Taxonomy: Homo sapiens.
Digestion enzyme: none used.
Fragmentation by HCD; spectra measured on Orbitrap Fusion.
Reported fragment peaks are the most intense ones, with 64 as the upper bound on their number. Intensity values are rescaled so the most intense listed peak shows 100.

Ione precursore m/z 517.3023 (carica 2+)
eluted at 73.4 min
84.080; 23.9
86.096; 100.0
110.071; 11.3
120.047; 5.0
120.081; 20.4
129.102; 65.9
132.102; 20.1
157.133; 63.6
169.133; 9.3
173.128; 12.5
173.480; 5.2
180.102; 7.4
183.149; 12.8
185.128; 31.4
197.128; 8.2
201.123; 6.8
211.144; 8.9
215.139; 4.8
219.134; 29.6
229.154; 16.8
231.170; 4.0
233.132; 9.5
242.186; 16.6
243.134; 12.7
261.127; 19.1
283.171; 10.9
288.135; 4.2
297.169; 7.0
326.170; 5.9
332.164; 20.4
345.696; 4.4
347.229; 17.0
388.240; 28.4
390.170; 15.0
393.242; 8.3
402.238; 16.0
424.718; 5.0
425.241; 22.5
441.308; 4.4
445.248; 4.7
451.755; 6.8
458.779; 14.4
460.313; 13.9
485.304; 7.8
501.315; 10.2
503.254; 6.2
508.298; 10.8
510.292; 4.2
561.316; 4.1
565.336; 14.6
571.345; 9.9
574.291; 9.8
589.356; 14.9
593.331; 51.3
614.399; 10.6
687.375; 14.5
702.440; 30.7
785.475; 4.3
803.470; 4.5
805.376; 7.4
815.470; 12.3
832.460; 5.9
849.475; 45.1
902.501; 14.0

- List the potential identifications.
  ALM[Oxidation]LELKSL (99%)

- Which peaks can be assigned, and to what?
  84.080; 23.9 Imm-K-NH3
86.096; 100.0 Imm-L/I
110.071; 11.3 ?
120.047; 5.0 ?
120.081; 20.4 ?
129.102; 65.9 ?
132.102; 20.1 y(1)
157.133; 63.6 a(2)
169.133; 9.3 ?
173.128; 12.5 ?
173.480; 5.2 ?
180.102; 7.4 ?
183.149; 12.8 ?
185.128; 31.4 b(2)
197.128; 8.2 ?
201.123; 6.8 y(2)-H2O
211.144; 8.9 ?
215.139; 4.8 int(LE-CO)
219.134; 29.6 y(2)
229.154; 16.8 ?
231.170; 4.0 ?
233.132; 9.5 int(LM[Oxidation]-CO)
242.186; 16.6 int(LK)
243.134; 12.7 int(LE)
261.127; 19.1 int(LM[Oxidation])
283.171; 10.9 ?
288.135; 4.2 ?
297.169; 7.0 ?
326.170; 5.9 ?
332.164; 20.4 b(3)
345.696; 4.4 ?
347.229; 17.0 y(3)
388.240; 28.4 ?
390.170; 15.0 int(M[Oxidation]LE)
393.242; 8.3 y(7)-CH4SO^2+
402.238; 16.0 ?
424.718; 5.0 ?
425.241; 22.5 y(7)^2+
441.308; 4.4 ?
445.248; 4.7 b(4)
451.755; 6.8 b(8)^2+
458.779; 14.4 ?
460.313; 13.9 y(4)
485.304; 7.8 prec-CH4SO^2+
501.315; 10.2 ?
503.254; 6.2 int(LM[Oxidation]LE)
508.298; 10.8 prec-H2O^2+
510.292; 4.2 b(5)-CH4SO
561.316; 4.1 ?
565.336; 14.6 ?
571.345; 9.9 y(5)-H2O
574.291; 9.8 b(5)
589.356; 14.9 y(5)
593.331; 51.3 ?
614.399; 10.6 ?
687.375; 14.5 b(6)
702.440; 30.7 y(6)
785.475; 4.3 y(7)-CH4SO
803.470; 4.5 ?
805.376; 7.4 ?
815.470; 12.3 b(7)
832.460; 5.9 ?
849.475; 45.1 y(7)
902.501; 14.0 b(8)